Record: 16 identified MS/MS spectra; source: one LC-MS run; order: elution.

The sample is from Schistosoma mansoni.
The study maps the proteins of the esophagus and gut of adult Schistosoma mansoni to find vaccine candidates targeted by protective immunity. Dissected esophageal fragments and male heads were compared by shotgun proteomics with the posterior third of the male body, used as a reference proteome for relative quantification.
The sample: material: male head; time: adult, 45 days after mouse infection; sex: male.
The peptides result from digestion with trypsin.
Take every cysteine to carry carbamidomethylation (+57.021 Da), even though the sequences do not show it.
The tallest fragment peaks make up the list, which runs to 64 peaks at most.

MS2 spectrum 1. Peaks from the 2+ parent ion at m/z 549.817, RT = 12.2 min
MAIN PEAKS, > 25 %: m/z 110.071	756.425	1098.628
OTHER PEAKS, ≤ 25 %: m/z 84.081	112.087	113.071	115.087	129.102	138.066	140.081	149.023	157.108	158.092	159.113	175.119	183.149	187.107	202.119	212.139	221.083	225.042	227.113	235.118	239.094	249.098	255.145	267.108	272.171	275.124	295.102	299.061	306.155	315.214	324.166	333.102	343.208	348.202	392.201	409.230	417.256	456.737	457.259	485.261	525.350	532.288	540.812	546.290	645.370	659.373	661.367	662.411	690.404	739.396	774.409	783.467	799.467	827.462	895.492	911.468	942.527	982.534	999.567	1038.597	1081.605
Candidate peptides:
1. VSRPLHHPR	99%
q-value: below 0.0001
Interpreted peaks: 110.071: Imm-H, 112.087: Imm-R-NH3, 157.108: y(1)-H2O, 158.092: y(1)-NH3, 159.113: a(2), 175.119: y(1), 187.107: b(2), 235.118: int. HP, 255.145: y(2)-NH3, 272.171: y(2), 275.124: int. HH, 315.214: a(3), 343.208: b(3), 348.202: int. PLH, 392.201: y(3)-NH3, 409.230: y(3), 485.261: int. PLHH, 540.812: parent-H2O^2, 546.290: y(4), 659.373: y(5), 662.411: a(6), 690.404: b(6), 739.396: y(6)-NH3, 756.425: y(6), 799.467: a(7), 827.462: b(7), 895.492: y(7)-NH3, 982.534: y(8)-NH3, 999.567: y(8), 1098.628: parent
Another precursor seems to contribute: SVHEIDKNR, 2+, precursor 549.29. Ions: 324.166: b(3), 417.256: y(3), 645.370: y(5), 774.409: y(6), 911.468: y(7)

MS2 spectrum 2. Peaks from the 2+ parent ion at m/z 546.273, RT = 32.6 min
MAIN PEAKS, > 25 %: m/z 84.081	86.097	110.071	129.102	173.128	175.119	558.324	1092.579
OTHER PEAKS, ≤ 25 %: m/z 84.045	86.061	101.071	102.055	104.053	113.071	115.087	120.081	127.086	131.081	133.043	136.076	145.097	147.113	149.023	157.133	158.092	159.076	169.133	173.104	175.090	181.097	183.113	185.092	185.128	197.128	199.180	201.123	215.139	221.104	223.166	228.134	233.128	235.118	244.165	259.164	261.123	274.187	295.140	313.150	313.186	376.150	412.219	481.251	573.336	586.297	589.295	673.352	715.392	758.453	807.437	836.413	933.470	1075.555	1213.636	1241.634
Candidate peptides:
1. GTPYDPSQVK	99%
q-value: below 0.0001
Source protein: Nuclear movement protein related (A0A3Q0KLF0)
Interpreted peaks: 84.045: Imm-Q-NH3, 84.081: Imm-K-NH3, 101.071: Imm-Q, 129.102: y(1)-H2O, 131.081: a(2), 136.076: Imm-Y, 147.113: y(1), 159.076: b(2), 228.134: a(3), 558.324: y(5), 673.352: y(6), 836.413: y(7), 933.470: y(8)

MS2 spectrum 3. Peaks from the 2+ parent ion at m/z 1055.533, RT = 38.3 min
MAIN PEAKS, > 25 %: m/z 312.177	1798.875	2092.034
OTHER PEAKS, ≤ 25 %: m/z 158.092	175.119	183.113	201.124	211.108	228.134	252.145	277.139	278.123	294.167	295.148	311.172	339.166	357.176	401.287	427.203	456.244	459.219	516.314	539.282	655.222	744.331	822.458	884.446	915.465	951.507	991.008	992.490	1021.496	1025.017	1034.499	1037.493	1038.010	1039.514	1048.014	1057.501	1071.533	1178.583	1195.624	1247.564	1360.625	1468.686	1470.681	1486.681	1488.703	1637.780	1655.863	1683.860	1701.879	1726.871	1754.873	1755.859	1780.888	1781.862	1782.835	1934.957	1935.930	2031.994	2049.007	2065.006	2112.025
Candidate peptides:
1. EVQVTQTERPVVTSEDHR	99%
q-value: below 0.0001
Source protein: Desmoplakin SH3 domain-containing protein (A0A5K4F4W9)
Interpreted peaks: 158.092: y(1)-NH3, 175.119: y(1), 201.124: a(2), 211.108: b(2)-H2O, 228.134: int. VQ, 294.167: y(2)-H2O, 295.148: y(2)-NH3, 312.177: y(2), 339.166: b(3)-H2O, 357.176: b(3), 427.203: y(3), 456.244: b(4), 539.282: b(5)-H2O, 744.331: y(6), 991.008: y(17)^2, 1021.496: y(9)-H2O, 1039.514: y(9), 1071.533: b(9), 1178.583: y(10)-NH3, 1195.624: y(10), 1637.780: y(14)-NH3, 1655.863: a(15), 1683.860: b(15), 1780.888: b(16)-H2O, 1781.862: b(16)-NH3, 1798.875: b(16), 1935.930: b(17)

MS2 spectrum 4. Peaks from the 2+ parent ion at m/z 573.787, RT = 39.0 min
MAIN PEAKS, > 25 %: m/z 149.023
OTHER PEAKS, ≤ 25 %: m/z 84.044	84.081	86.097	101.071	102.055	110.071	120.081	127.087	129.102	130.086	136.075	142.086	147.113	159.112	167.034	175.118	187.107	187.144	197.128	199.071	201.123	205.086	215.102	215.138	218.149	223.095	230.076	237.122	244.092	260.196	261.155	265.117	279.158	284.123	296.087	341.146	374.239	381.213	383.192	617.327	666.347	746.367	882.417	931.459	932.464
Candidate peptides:
1. DVSVENENLK	99%
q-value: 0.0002
Source protein: LLGL domain-containing protein (A0A5K4FD99)
Interpreted peaks: 84.044: Imm-E-H2O, 84.081: Imm-K-NH3, 86.097: Imm-L/I, 102.055: Imm-E, 129.102: y(1)-H2O, 130.086: y(1)-NH3, 147.113: y(1), 187.107: a(2), 215.102: b(2), 260.196: y(2), 284.123: b(3)-H2O, 374.239: y(3), 383.192: b(4)-H2O, 617.327: y(5), 746.367: y(6), 932.464: y(8)

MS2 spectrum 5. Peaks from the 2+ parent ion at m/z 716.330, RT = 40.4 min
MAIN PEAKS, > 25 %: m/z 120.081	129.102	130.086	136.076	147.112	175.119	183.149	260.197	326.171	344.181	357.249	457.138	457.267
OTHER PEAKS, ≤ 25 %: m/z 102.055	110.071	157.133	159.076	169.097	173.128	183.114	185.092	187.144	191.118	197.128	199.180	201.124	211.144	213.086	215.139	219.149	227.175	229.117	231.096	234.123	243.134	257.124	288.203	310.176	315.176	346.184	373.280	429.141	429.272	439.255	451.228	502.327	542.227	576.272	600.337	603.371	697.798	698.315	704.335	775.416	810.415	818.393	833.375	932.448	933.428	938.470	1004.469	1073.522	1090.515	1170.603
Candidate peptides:
1. ASSTM[+15.9949]QNCLLYK	90%
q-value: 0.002
Source protein: Dolichyl-diphosphooligosaccharide--protein glycosyltransferase subunit STT3A (A0A5K4F9E4)
Interpreted peaks: 129.102: y(1)-H2O, 130.086: y(1)-NH3, 136.076: Imm-Y, 147.112: y(1), 159.076: b(2), 310.176: y(2), 810.415: y(6), 938.470: y(7)

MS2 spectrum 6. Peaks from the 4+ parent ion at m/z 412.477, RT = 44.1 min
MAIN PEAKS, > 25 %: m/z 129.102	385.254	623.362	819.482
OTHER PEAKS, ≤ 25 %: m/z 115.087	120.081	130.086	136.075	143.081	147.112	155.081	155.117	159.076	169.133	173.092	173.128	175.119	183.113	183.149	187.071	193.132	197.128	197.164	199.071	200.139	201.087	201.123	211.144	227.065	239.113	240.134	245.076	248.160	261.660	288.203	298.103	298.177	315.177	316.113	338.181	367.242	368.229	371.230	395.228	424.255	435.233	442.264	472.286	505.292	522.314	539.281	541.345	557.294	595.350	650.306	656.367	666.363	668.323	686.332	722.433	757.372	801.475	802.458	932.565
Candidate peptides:
1. AAEDAEKLPVTHPIR	99%
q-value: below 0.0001
Source protein: 14-3-3 epsilon 2 (Q95W36)
Interpreted peaks: 115.087: a(2), 143.081: b(2), 159.076: int. DA-CO, 169.133: int. PV-CO, 173.092: int. AE-CO, 173.128: int. VT-CO, 175.119: y(1), 183.113: int. VT-H2O, 183.149: int. LP-CO, 187.071: int. DA, 193.132: y(3)^2, 197.128: int. PV, 201.087: int. AE, 201.123: int. VT, 211.144: int. LP, 227.065: int. ED-H2O, 239.113: int. TH, 245.076: int. ED, 261.660: y(4)^2, 288.203: y(2), 298.103: int. AED-H2O, 298.177: int. PVT, 316.113: int. AED, 338.181: int. VTH, 367.242: y(3)-H2O, 368.229: y(3)-NH3, 371.230: int. EKL, 385.254: y(3), 435.233: int. PVTH, 442.264: int. AEKL, 505.292: y(4)-NH3, 522.314: y(4), 595.350: y(10)^2, 623.362: y(5), 722.433: y(6), 801.475: y(7)-H2O, 802.458: y(7)-NH3, 819.482: y(7), 932.565: y(8)

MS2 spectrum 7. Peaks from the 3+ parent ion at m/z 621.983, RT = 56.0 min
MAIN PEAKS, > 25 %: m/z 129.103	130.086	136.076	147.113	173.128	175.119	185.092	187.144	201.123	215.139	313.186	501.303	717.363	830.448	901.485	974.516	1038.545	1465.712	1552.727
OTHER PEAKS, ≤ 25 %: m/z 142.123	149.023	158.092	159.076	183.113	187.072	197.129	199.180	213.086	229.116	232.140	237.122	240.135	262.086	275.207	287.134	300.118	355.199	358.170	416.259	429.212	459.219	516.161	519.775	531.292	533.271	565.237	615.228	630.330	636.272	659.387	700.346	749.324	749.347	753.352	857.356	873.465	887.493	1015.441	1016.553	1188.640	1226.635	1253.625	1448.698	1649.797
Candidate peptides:
1. LTPSPDSQHALSNLNNR	99%
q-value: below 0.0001
Interpreted peaks: 158.092: y(1)-NH3, 175.119: y(1), 187.144: a(2), 197.129: b(2)-H2O, 215.139: b(2), 300.118: int. SPD, 429.212: int. SNLN, 519.775: y(9)^2, 565.237: int. PDSQH, 630.330: y(5), 636.272: int. PDSQHA, 717.363: y(6), 830.448: y(7), 901.485: y(8), 1038.545: y(9), 1253.625: y(11), 1448.698: y(13)-NH3, 1465.712: y(13), 1649.797: y(15)

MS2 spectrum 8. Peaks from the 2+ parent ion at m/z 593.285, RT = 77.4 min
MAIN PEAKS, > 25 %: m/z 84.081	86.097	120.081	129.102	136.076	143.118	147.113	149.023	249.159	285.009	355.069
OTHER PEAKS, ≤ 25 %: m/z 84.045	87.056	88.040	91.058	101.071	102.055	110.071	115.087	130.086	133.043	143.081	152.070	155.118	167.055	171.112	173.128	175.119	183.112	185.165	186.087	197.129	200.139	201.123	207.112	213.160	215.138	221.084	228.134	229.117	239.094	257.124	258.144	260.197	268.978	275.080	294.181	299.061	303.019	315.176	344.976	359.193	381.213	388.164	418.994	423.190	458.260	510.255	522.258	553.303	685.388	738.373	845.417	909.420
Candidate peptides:
1. YLCNLVM[+15.9949]EK	99%
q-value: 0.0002
Source protein: Glutamine synthetase (G4V9E4)
Interpreted peaks: 84.045: Imm-E-H2O, 84.081: Imm-K-NH3, 86.097: Imm-L/I, 87.056: Imm-N, 102.055: Imm-E, 129.102: y(1)-H2O, 130.086: y(1)-NH3, 133.043: Imm-C(cam), 136.076: Imm-Y, 147.113: y(1), 249.159: a(2), 258.144: y(2)-H2O, 359.193: y(3)-CH4SO, 388.164: int. LCN, 423.190: y(3), 458.260: y(4)-CH4SO, 522.258: y(4), 685.388: y(6)-CH4SO, 845.417: y(7)-CH4SO, 909.420: y(7)

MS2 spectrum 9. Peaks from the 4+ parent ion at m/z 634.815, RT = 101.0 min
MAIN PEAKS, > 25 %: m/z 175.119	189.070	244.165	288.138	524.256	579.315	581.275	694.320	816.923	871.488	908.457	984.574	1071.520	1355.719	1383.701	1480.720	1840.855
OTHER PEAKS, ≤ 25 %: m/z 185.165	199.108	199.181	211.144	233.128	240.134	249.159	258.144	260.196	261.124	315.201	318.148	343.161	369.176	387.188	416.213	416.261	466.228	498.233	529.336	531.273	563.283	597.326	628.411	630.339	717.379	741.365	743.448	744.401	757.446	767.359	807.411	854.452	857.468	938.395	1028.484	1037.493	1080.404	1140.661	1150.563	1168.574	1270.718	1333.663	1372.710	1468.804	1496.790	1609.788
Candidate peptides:
1. EKEPLVGSSEFGRDEDSTEALLK	90%
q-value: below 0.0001
Source protein: Spectrin alpha chain (A0A5K4F8H0)
Interpreted peaks: 240.134: b(2)-H2O, 258.144: b(2), 260.196: y(2), 369.176: b(3)-H2O, 387.188: b(3), 466.228: b(4)-H2O, 579.315: b(5)-H2O, 597.326: b(5), 1333.663: y(12), 1480.720: y(13), 1609.788: y(14), 1840.855: y(17)

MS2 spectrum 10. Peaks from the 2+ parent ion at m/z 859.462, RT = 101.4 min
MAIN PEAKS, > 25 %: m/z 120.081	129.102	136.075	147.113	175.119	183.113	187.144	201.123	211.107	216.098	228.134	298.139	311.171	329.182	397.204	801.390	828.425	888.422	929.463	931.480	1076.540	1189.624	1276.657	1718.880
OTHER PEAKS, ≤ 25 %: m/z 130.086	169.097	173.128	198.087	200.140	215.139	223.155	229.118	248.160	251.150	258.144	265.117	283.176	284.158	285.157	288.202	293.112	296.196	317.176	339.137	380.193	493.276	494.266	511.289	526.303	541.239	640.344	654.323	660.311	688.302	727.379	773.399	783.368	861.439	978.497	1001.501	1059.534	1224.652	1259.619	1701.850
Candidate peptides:
1. LNTLSLFTTSNHIEK	99%
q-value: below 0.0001
Source protein: serine--tRNA ligase (G4VIZ9)
Interpreted peaks: 120.081: Imm-F, 129.102: y(1)-H2O, 130.086: y(1)-NH3, 147.113: y(1), 173.128: int. LS-CO, 183.113: int. LS-H2O, 187.144: int. TL-CO, 198.087: int. NT-H2O, 200.140: a(2), 201.123: int. LS, 211.107: b(2)-NH3, 215.139: int. TL, 216.098: int. NT, 223.155: int. HI-CO, 228.134: b(2), 251.150: int. HI, 258.144: y(2)-H2O, 311.171: b(3)-H2O, 329.182: b(3), 380.193: int. HIE, 511.289: b(5)-H2O, 526.303: y(4), 640.344: y(5), 727.379: y(6), 828.425: y(7), 929.463: y(8), 1076.540: y(9), 1189.624: y(10), 1259.619: y(11)-NH3, 1276.657: y(11)

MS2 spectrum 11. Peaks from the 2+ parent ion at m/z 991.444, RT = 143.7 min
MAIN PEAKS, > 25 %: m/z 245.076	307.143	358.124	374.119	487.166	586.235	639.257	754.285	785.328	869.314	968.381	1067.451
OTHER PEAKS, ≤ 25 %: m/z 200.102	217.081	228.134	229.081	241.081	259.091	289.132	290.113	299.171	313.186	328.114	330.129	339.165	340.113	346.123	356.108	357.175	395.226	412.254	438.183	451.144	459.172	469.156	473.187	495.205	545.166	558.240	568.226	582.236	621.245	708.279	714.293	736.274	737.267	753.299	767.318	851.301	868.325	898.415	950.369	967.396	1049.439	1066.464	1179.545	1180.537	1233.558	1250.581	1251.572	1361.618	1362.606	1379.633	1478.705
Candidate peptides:
1. MGDEDVAALVIDNGSGMCK	90%
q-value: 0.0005
Source protein: Putative actin (G4VLW1)
Interpreted peaks: 289.132: y(2)-H2O, 290.113: y(2)-NH3, 307.143: y(2), 438.183: y(3), 495.205: y(4), 582.236: y(5), 621.245: y(6)-H2O, 639.257: y(6), 736.274: y(7)-NH3, 753.299: y(7), 851.301: y(8)-NH3, 868.325: y(8)

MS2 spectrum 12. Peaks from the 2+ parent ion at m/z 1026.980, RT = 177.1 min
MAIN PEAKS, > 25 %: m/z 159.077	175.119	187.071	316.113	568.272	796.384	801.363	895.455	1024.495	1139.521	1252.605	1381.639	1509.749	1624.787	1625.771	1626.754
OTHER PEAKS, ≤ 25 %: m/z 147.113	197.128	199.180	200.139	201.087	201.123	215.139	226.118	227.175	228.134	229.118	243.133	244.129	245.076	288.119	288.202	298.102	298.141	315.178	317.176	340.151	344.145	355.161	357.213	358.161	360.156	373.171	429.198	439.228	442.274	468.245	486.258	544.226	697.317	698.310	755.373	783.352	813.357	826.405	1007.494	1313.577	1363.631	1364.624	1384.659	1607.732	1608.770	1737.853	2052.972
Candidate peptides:
1. DAEIDKEIDEVVEEYTR	99%
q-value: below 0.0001
Source protein: Amino acid transporter (A0A3Q0KCR1)
Interpreted peaks: 159.077: a(2), 175.119: y(1), 187.071: b(2), 201.087: int. AE, 201.123: int. ID-CO, 215.139: int. EI-CO, 229.118: int. ID, 243.133: int. EI, 244.129: int. DK, 245.076: int. DE, 288.119: a(3), 298.102: b(3)-H2O, 316.113: b(3), 340.151: int. EID-H2O, 344.145: int. DEV, 355.161: int. DKE-H2O, 357.213: int. IDK, 358.161: int. EID, 373.171: int. DKE, 429.198: b(4), 439.228: y(3), 486.258: int. EIDK, 544.226: b(5), 568.272: y(4), 697.317: y(5), 755.373: y(12)^2, 783.352: b(7)-H2O, 796.384: y(6), 801.363: b(7), 895.455: y(7), 1024.495: y(8), 1139.521: y(9), 1252.605: y(10), 1363.631: y(11)-H2O, 1364.624: y(11)-NH3, 1381.639: y(11), 1509.749: y(12), 1607.732: y(13)-NH3, 1737.853: y(14), 2052.972: parent

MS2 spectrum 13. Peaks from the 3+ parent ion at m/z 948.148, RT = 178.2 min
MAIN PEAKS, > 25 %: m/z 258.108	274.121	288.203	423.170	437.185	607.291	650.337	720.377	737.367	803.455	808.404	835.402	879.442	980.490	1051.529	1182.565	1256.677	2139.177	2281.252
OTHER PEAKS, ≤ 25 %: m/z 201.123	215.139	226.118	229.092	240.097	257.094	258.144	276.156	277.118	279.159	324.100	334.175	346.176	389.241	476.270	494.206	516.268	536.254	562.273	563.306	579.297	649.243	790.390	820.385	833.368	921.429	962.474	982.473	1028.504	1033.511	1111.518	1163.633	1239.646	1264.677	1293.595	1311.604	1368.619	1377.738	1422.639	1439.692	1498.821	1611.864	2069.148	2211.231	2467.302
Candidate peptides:
1. NNM[+15.9949]GEAAAETILIIEPQLDFRPDLR	90%
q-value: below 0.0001
Interpreted peaks: 229.092: b(2), 288.203: y(2), 803.455: y(6), 1239.646: y(10)-NH3, 1256.677: y(10), 1439.692: b(14)-H2O, 1498.821: y(12), 1611.864: y(13), 2139.177: y(18), 2281.252: y(20), 2467.302: y(22)

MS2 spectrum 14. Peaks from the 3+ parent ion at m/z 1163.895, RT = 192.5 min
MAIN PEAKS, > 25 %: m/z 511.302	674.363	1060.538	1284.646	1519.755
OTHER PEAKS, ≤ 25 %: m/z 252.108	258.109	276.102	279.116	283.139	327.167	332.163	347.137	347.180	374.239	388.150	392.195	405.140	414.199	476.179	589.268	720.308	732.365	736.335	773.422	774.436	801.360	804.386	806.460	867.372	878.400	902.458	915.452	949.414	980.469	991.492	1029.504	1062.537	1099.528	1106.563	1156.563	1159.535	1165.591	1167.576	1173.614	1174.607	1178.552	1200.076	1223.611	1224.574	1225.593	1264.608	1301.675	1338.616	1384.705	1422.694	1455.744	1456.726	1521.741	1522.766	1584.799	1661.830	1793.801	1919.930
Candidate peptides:
1. LAM[+15.9949]QEFMILPTGASSFTEAM[+15.9949]QIGTEVYHNLK	90%
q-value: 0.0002
Interpreted peaks: 252.108: int. HN, 258.109: int. QE, 276.102: int. M[+15.9949]Q, 279.116: int. FM, 327.167: int. PTGA, 332.163: b(3), 347.137: int. AM[+15.9949]Q, 374.239: y(3), 405.140: int. M[+15.9949]QE, 414.199: int. PTGAS, 476.179: int. AM[+15.9949]QE, 511.302: y(4), 589.268: b(5), 674.363: y(5), 736.335: b(6), 773.422: y(6), 867.372: b(7), 902.458: y(7), 980.469: b(8), 1060.538: y(9), 1173.614: y(10), 1174.607: y(10) M+1, 1284.646: y(11)-NH3, 1301.675: y(11), 1519.755: y(13), 1584.799: y(14)-CH4SO

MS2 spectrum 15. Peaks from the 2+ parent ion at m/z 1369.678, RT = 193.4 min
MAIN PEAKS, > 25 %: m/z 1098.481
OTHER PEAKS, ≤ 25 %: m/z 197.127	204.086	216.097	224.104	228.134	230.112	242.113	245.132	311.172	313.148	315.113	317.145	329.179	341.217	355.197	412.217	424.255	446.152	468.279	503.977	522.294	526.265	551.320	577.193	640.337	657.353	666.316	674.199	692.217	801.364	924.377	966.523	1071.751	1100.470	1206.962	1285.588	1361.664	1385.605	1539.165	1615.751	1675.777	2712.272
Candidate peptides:
1. INLTNTPGSLITQTSVPCGMMDFLK	90%
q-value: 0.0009
Source protein: Putative heat shock protein (G4V8X9)
Interpreted peaks: 197.127: int. VP, 216.097: int. TN, 224.104: int. PGS-H2O, 228.134: b(2), 230.112: int. TQ, 242.113: int. PGS, 311.172: int. NLT-H2O, 313.148: int. NTP, 315.113: int. PCG, 317.145: int. TNT, 329.179: int. NLT, 341.217: b(3), 355.197: int. PGSL, 424.255: b(4)-H2O, 446.152: int. PCGM, 468.279: int. PGSLI, 522.294: y(4), 577.193: int. PCGMM, 640.337: b(6)-NH3, 657.353: b(6), 692.217: int. PCGMMD, 1098.481: y(9), 1385.605: y(12)

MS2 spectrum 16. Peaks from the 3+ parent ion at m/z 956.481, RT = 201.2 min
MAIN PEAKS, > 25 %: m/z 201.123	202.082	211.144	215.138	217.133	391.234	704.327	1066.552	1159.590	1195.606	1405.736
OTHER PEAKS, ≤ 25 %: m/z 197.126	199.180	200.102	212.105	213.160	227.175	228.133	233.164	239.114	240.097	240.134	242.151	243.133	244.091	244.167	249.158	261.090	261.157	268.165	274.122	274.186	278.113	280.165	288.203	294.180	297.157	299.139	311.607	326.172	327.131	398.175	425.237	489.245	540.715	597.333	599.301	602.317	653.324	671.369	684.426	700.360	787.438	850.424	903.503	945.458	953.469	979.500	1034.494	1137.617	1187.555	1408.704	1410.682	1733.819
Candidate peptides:
1. SNEPIYPAASLVDTTLELNYGDLPFK	90%
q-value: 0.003
Interpreted peaks: 202.082: b(2), 240.134: int. PAA, 294.180: y(2), 326.172: int. DLP, 391.234: y(3), 602.317: y(5)-NH3, 704.327: b(6), 953.469: y(8), 1066.552: y(9), 1195.606: y(10)